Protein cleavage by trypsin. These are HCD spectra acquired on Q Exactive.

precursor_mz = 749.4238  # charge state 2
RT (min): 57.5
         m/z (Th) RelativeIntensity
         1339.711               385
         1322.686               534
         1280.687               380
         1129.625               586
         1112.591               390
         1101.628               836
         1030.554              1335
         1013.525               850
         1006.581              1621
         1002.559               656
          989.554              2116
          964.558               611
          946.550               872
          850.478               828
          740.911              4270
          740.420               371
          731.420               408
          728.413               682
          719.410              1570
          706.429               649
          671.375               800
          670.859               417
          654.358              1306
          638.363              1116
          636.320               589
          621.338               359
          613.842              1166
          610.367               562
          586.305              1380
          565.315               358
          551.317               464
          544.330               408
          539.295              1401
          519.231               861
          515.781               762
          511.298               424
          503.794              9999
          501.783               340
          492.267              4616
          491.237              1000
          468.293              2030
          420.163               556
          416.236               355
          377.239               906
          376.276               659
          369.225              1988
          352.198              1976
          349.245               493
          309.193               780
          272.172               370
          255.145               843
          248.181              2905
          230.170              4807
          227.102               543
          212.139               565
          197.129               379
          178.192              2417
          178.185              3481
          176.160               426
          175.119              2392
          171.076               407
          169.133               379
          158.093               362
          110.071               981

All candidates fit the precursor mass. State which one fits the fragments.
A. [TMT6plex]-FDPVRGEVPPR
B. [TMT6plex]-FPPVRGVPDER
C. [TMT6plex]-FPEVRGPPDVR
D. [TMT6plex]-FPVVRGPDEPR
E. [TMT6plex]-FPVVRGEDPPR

A
Matched ions (b and y): 14 for A, 2 for B, 2 for C, 4 for D and 7 for E.

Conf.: 99%
Labelled peaks:
ion	m/z
y1-NH3	158.093
internal-PV-CO	169.133
y1	175.119
internal-PV	197.129
tag ion	230.170
y2-NH3	255.145
y2	272.172
a1	349.245
y3-NH3	352.198
y3	369.225
b1	377.239
y4	468.293
b2	492.267
y9++	503.794
b7++	515.781
internal-PVRGE	539.295
b8++	565.315
b9++	613.842
internal-PVRGEV	638.363
y6	654.358
precursor-H2O++	740.420
precursor-NH3++	740.911
y9-NH3	989.554
a7	1002.559
y9	1006.581
b7-NH3	1013.525
b7	1030.554
a8	1101.628
b8-NH3	1112.591
b8	1129.625